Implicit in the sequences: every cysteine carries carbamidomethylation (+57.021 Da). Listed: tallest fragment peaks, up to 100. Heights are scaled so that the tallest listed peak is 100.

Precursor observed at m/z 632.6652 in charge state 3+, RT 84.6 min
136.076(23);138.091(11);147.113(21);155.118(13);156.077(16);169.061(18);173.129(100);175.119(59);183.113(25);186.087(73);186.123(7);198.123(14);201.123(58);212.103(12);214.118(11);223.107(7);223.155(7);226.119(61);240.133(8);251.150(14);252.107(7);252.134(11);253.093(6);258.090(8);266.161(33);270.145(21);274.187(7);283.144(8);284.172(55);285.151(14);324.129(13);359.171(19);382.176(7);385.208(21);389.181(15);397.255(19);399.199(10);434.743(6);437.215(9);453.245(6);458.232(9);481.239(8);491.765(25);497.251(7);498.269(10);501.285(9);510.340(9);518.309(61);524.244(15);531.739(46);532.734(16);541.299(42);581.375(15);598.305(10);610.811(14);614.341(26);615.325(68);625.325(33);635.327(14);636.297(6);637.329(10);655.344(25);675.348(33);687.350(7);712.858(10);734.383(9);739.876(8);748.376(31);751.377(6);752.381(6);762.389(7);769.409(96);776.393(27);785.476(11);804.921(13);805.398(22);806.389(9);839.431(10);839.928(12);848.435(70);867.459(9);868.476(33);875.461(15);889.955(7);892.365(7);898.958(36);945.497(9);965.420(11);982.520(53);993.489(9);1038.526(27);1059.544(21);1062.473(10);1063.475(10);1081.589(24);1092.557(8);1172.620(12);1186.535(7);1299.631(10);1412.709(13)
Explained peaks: 147.113 (y1 +K) | 284.172 (y2 +H) | 397.255 (y3 +I) | 510.340 (y4 +L) | 581.375 (y5 +A) | 945.497 (y8 +CGF) | 1059.544 (y9 +N) | 1172.620 (y10 +L) | 655.344 (y11²⁺ +H) | 712.858 (y12²⁺ +D) | 748.376 (y13²⁺ +A) | 804.921 (y14²⁺ +I) | 848.435 (y15²⁺ +S) | 898.958 (y16²⁺ +T) | 201.123 (b2 +VT) | 266.161 (y2-H2O) | 839.431 (y15-H2O²⁺) | 839.928 (y15-NH3²⁺) | 889.955 (y16-H2O²⁺) | 183.113 (b2-H2O) | 270.145 (b3-H2O) | 173.129 (a2) | 324.129 (int. ADH) | 437.215 (int. IADH)
Call: VTSIADHLNCGFALIHK
Probability correct: 99%
Calculated monoisotopic mass: 1894.9724 Da; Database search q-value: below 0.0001; Protein's organism: Nematostella vectensis

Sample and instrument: The sample is from Nematostella vectensis. Peptides were produced with trypsin as the protease. Mass spectrometer Q Exactive, fragmentation HCD.